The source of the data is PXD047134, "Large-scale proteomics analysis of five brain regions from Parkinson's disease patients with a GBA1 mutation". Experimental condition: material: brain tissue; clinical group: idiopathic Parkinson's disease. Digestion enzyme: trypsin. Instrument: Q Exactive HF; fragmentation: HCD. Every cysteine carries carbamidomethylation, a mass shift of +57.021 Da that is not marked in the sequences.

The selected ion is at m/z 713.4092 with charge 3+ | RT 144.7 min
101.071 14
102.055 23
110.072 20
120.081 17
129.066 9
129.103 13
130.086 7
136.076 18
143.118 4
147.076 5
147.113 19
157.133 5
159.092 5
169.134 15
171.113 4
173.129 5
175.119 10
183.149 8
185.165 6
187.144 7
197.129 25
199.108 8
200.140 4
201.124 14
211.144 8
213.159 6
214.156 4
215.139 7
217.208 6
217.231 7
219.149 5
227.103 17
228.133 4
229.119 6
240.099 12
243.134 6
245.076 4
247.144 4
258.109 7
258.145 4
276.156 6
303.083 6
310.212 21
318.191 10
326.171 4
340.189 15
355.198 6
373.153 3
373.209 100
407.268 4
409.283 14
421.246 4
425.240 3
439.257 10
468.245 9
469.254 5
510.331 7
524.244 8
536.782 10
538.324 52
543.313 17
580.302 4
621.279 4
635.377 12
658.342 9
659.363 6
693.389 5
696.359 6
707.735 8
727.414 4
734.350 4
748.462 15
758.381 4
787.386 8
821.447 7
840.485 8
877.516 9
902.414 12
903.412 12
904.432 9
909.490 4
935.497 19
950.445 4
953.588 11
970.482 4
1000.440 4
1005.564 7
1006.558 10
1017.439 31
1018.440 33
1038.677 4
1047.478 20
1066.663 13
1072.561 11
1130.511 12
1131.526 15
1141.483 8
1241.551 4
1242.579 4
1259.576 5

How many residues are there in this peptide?
Length: 17 residues.

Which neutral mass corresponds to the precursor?
2137.206 Da, found by subtracting 1.00728 from the m/z and multiplying the difference by 3.

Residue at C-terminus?
Arginine, written R.

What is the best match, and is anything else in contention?
TLRDQLLLLHNQLLYER
Match confidence: very strong

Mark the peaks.
101.071 Imm-Q; 102.055 Imm-E; 110.072 Imm-H; 136.076 Imm-Y; 175.119 y1; 187.144 a2; 197.129 b2-H2O; 215.139 b2; 355.198 b6-H2O²⁺; 468.245 y7²⁺; 536.782 y8²⁺; 580.302 y4; 693.389 y5; 707.735 p-NH3³⁺; 727.414 b6; 821.447 y6; 840.485 b7; 935.497 y7; 953.588 b8; 1066.663 b9; 1072.561 y8

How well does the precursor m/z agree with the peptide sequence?
Error in ppm: +2.3 (calculated m/z 713.4075).

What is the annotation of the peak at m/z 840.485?
The m/z 840.485 peak is b7, meaning the first 7 residues (TLRDQLL), charge 1+.

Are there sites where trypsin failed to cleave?
No cut occurred after R3, so the count is 1.

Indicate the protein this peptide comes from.
Hamartin (TSC1, Q92574), residues 690 to 706.